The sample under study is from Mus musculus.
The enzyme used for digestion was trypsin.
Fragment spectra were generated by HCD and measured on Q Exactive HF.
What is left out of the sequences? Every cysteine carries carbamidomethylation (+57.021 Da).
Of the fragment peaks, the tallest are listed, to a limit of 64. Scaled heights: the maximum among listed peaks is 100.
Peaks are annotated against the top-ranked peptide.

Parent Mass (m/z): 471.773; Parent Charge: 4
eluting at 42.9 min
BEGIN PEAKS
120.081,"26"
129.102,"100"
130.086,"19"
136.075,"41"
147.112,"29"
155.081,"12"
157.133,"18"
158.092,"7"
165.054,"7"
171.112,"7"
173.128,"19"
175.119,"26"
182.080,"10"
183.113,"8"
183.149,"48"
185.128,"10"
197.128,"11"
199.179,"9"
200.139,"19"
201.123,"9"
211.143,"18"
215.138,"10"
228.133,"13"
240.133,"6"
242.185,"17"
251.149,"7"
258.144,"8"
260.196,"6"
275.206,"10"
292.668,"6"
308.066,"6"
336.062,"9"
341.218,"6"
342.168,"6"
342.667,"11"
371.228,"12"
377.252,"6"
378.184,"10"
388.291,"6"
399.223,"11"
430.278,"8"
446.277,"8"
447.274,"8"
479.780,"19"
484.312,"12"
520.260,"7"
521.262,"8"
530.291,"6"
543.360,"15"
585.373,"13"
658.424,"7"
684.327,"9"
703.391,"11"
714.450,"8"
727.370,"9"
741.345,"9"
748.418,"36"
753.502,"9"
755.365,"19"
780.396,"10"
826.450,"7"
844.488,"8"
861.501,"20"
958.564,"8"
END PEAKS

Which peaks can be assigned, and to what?
147.112 y1 +K; 275.206 y2 +K; 388.291 y3 +L; 748.418 y7; 861.501 y8 +L; 479.780 y9^2 +P; 242.185 b2 +LK; 371.228 b3 +E; 484.312 b4 +I; 129.102 y1-18; 130.086 y1-17; 240.133 internal LGS-18; 258.144 internal LGS; 341.218 internal IIN

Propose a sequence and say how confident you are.
1. LKEIINNTPLGSSELKK, very high

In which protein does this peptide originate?
IQ calmodulin-binding motif-containing protein 1 (Iqcb1, Q8BP00), residues 32 to 48.